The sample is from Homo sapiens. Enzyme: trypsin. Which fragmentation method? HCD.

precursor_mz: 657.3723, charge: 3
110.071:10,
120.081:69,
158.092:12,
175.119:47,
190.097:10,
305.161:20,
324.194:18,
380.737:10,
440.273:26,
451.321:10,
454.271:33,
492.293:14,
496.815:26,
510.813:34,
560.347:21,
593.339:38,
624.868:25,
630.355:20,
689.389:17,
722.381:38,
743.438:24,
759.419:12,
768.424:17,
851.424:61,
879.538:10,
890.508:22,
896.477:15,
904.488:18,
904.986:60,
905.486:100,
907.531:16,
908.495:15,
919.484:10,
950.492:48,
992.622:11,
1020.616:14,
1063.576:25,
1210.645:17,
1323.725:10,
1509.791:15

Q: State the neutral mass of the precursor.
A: Neutral mass: 1969.095 Da; formula: (m/z − 1.00728) × 3.

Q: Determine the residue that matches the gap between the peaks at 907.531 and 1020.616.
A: The separation is 113.085, consistent with leucine or isoleucine (L/I) at residue mass 113.084.

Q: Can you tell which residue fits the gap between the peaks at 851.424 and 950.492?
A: The separation is 99.068, consistent with valine (V) at residue mass 99.068.

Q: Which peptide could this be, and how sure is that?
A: (tmtpro)-RGELFLVEETGLFR (prob. 99%)

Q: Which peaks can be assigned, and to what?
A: immonium F = 120.081; y1-NH3 = 158.092; y1 = 175.119; y2-NH3 = 305.161; b3^2 = 324.194; b4^2 = 380.737; b5^2 = 454.271; y4 = 492.293; b6^2 = 510.813; b7^2 = 560.347; y5 = 593.339; b8^2 = 624.868; b3-NH3 = 630.355; b9^2 = 689.389; y6 = 722.381; b4-NH3 = 743.438; b11-H2O^2 = 759.419; b11^2 = 768.424; y7 = 851.424; a5 = 879.538; b5-NH3 = 890.508; b5 = 907.531; y8 = 950.492; a6 = 992.622; b6 = 1020.616; y9 = 1063.576; y10 = 1210.645; y11 = 1323.725; y13 = 1509.791

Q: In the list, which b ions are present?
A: b3, b4, b5, b6, b7, b8, b9 and b11.

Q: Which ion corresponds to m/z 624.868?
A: mz=624.868; ion=b8^2; description=the first 8 residues (RGELFLVE), charge 2+

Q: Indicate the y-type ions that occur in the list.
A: y1, y4, y5, y6, y7, y8, y9, y10, y11 and y13.